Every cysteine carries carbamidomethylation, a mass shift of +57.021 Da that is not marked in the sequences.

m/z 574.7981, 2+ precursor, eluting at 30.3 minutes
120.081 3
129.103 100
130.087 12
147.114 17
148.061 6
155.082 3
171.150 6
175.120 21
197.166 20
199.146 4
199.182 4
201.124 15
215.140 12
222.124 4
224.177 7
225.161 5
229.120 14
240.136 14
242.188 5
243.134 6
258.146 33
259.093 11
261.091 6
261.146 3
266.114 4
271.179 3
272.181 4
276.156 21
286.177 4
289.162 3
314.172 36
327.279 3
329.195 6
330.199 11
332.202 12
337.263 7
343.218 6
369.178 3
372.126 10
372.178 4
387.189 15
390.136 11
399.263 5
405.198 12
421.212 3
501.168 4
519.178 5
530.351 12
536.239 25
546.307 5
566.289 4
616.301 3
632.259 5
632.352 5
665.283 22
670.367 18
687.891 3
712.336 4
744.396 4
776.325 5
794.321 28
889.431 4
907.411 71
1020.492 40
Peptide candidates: {"KLIEEMEEK": 0.99}
Formula: C49H85N11O18S
Calculated mass: 1147.5795 Da
Precursor mass error: +1.9 ppm
Matched intensity: 64%
Cleavages seen: 8 of 8
Source protein: Kinesin-like protein KIF16B (KIF16B, Q96L93)
Observed mass: 1147.582 Da
Order not shown by the fragments: none
Peak labels:
129.103,y1-H2O
130.087,y1-NH3
147.114,y1
215.140,internal IE-CO
224.177,b2-H2O
225.161,b2-NH3
242.188,b2
243.134,internal IE
258.146,y2-H2O
259.093,internal EE
261.091,internal EM
276.156,y2
327.279,a3
337.263,b3-H2O
372.126,internal EEM-H2O
372.178,internal IEE
387.189,y3-H2O
390.136,internal EEM
405.198,y3
519.178,internal EEME
536.239,y4
566.289,precursor-NH3²⁺
665.283,y5
744.396,b6
776.325,y6-H2O
794.321,y6
907.411,y7
1020.492,y8

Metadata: Sample origin: Homo sapiens. Protein digestion was performed with trypsin. The fragmentation method was HCD.